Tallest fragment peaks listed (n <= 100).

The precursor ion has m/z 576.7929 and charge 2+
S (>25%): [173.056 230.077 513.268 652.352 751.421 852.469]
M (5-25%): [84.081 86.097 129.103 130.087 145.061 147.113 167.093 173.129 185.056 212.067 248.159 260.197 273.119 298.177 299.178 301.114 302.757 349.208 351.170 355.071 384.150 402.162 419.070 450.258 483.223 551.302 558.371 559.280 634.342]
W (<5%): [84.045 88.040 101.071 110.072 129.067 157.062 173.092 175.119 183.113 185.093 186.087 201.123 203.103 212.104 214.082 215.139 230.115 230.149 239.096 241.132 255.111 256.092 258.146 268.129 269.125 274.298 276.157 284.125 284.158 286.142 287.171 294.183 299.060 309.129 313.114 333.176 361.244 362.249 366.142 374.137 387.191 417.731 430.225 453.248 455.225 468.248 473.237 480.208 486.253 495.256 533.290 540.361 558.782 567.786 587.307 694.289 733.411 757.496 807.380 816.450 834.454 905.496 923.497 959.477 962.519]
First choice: DGGATVTTTTTK (99%)
Formula: C46H81N13O21 | Calculated mass: 1151.5670 Da | Intensity explained: 70% | Precursor neutral mass: 1151.571 Da
Annotated peaks: {"147.113": "y(1)", "248.159": "y(2)", "349.208": "y(3)", "450.258": "y(4)", "551.302": "y(5)", "652.352": "y(6)", "751.421": "y(7)", "852.469": "y(8)", "923.497": "y(9)", "173.056": "b(2)", "230.077": "b(3)", "301.114": "b(4)", "402.162": "b(5)", "129.103": "y(1)-H2O", "130.087": "y(1)-NH3", "230.149": "y(2)-H2O", "533.290": "y(5)-H2O", "634.342": "y(6)-H2O", "733.411": "y(7)-H2O", "834.454": "y(8)-H2O", "417.731": "y(8)-H2O++", "905.496": "y(9)-H2O", "453.248": "y(9)-H2O++", "962.519": "y(10)-H2O", "212.067": "b(3)-H2O", "384.150": "b(5)-H2O", "483.223": "b(6)-H2O", "88.040": "a(1)", "145.061": "a(2)", "273.119": "a(4)", "567.786": "prec-H2O++", "101.071": "GA-CO internal", "129.067": "GA internal", "173.092": "AT internal", "173.129": "TV-CO internal", "183.113": "TV-H2O internal", "185.093": "TT-H2O internal", "186.087": "GGA internal", "201.123": "TV internal", "203.103": "TT internal", "212.104": "GAT-H2O internal", "230.115": "GAT internal", "84.081": "imm(K-NH3)"}

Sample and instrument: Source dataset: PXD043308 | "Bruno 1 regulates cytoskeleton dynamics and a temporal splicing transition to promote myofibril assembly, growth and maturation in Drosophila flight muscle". Species of origin: Drosophila melanogaster. Recorded for this sample: material: flight muscle. Proteolysis: trypsin. Instrument: Q Exactive HF (fragmentation by HCD).